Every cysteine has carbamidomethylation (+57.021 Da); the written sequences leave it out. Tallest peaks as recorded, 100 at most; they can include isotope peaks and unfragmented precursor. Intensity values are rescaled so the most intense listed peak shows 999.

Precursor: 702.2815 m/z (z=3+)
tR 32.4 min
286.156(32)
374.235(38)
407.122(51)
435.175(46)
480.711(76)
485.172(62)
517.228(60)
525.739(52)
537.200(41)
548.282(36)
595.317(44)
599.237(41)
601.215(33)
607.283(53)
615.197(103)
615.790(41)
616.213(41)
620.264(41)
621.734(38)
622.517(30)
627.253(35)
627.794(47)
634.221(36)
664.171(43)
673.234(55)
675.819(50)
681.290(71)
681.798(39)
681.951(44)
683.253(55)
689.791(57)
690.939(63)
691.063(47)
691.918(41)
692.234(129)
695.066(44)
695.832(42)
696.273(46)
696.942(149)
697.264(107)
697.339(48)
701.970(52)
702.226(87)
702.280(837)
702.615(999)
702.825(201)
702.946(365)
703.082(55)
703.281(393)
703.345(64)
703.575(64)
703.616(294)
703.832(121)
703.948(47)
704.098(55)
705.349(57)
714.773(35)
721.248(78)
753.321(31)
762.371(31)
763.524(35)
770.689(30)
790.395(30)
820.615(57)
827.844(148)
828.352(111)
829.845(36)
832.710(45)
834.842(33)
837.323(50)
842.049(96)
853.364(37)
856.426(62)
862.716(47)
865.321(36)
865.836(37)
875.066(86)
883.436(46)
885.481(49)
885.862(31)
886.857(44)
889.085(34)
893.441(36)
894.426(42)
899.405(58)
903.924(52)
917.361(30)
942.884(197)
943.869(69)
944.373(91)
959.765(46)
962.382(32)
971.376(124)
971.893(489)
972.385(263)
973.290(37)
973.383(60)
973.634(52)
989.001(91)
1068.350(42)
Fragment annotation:
y6	705.349
y7 +G	762.371
y11++	620.264
y14++ +FMH	827.844
y16++ +DD	942.884
y17++ +G	971.376
y17-H2O++	962.382
b12-NH3++	692.234
precursor-H2O+++	696.273
precursor+++	702.280
precursor+++ iso1	702.615
precursor+++ iso2	702.946
precursor+++ iso3	703.281
y14++ iso1	828.352
Likeliest peptide: YGDDFMHSM(ox)ENGGWDLSK
Reliability: 0.50
Also possible: YGDDFM(ox)HSMENGGWDLSK (prob. 0.35)
Measured neutral mass: 2103.823 Da

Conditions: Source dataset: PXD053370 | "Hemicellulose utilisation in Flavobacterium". Organism(s): Flavobacterium sp. F52. The sample: material: whole cells; medium: minimal A medium with glucose. The proteins had been digested by trypsin. Acquisition was done on Orbitrap Fusion.